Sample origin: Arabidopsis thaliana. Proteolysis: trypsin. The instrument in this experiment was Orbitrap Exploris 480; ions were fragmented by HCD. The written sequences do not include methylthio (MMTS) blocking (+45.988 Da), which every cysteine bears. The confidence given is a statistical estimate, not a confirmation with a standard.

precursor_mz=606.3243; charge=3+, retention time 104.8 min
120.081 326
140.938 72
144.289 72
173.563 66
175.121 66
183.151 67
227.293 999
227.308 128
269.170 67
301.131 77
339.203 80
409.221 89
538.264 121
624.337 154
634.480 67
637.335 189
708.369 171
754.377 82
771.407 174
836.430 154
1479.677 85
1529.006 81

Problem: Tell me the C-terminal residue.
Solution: R, that is, arginine.

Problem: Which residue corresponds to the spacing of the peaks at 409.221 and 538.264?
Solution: The gap comes to 129.043. The residue that fits is glutamate (E), residue mass 129.043.

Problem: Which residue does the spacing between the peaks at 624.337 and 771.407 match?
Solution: The step is 147.070; phenylalanine (F) has residue mass 147.068 and matches it.

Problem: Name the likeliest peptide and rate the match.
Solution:
* VPAENLFPLQAVEFSR	99%

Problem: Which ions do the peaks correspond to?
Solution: 120.08 = imm(F); 175.12 = y1; 339.20 = int PLQ; 409.22 = y3; 538.26 = y4; 624.34 = b6; 637.34 = y5; 708.37 = y6; 754.38 = b7-NH3; 771.41 = b7; 836.43 = y7

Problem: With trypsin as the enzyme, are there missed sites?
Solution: No missed cleavages.

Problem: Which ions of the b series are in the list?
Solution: b6 and b7.